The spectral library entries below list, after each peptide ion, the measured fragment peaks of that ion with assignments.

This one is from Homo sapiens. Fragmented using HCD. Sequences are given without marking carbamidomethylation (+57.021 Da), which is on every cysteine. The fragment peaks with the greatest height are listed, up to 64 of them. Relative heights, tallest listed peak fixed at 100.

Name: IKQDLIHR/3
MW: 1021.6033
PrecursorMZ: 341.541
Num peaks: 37
110.0708 31 imm H
129.1021 100
130.7514 4
131.0698 16
133.0857 8
158.0925 5 y1-NH3
165.5131 6
175.0957 8
175.1183 64 y1
177.1111 8 b3-NH3++
213.1330 8 y3++
219.1223 13
256.0017 10
273.0280 7
277.1768 7
284.0086 30
296.1588 8
297.1545 36
299.1428 63
312.1772 80 y2
323.1156 12
332.9177 17
336.1458 10
359.0268 58
382.2156 14 y6-H2O++
382.7113 40
383.2082 10
425.2600 31 y3
446.7526 10 y7-NH3++
455.2659 17 y7++
538.3434 34 y4
572.5144 9
580.1161 8
653.3708 36 y5
781.4282 15 y6
810.7319 9
970.1581 9
Estimated probability: 99%